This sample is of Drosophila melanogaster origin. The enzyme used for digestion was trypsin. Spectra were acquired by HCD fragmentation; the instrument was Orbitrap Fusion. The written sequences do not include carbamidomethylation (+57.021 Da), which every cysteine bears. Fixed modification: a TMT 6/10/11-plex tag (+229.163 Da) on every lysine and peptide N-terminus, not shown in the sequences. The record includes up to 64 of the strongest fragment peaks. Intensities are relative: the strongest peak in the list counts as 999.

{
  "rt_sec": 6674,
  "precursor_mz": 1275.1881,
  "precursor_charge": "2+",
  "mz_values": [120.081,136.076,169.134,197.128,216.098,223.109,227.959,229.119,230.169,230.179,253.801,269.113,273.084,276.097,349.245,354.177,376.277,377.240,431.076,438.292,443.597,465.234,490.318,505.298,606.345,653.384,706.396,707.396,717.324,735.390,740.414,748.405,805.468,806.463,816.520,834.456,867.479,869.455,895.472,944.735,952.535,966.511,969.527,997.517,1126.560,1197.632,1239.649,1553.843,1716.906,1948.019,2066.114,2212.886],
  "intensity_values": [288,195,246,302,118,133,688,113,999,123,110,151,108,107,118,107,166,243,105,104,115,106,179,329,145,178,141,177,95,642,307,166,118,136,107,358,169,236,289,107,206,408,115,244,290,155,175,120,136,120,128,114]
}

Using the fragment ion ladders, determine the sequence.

For the precursor at m/z 1275.1881 in charge state 2+, the neutral mass is 2548.362 Da.

y series, C-terminal end first, starting from the mass of water plus a proton (19.018):
y1 376.277: +357.259 = K(+229.16)
y2 490.318: +114.041 = N
y3 653.384: +163.066 = Y
y4 740.414: +87.030 = S
y5 869.455: +129.041 = E
y(n) 1197.632: +328.177 = an unassigned stretch
Delta mass, final y ion to intact peptide (MH+): 1351.74 = an unassigned stretch

Stepping through the b ions from the N-terminus, beginning from a proton (1.007):
b1 377.240: +376.233 = F with the terminal +229.16
b2 505.298: +128.058 = Q
b3 606.345: +101.047 = T
b4 735.390: +129.045 = E
b5 834.456: +99.066 = V
b6 997.517: +163.061 = Y
b7 1126.560: +129.043 = E
b8 1239.649: +113.089 = L/I

Across the two ladders, b 1239.649 to the complement of y 1197.632: 113.10 = L/I

These singly charged ions give only part of the sequence: FQTEVYELL[328.177]ESYNK. Each L may be isoleucine.

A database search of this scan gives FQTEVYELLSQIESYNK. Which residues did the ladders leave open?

SQI weighs 328.175, for the gap of 328.177.
The whole peptide comes to 2548.347 Da, against 2548.362 measured.

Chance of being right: 0.90
Identified fragments:
376.277: y1
490.318: y2
653.384: y3
740.414: y4
869.455: y5
1197.632: y8
377.240: b1
505.298: b2
606.345: b3
735.390: b4
834.456: b5
997.517: b6
1126.560: b7
1239.649: b8
349.245: a1
707.396: a4
806.463: a5
969.527: a6
120.081: imm(F)
136.076: imm(Y)
230.169: whole tag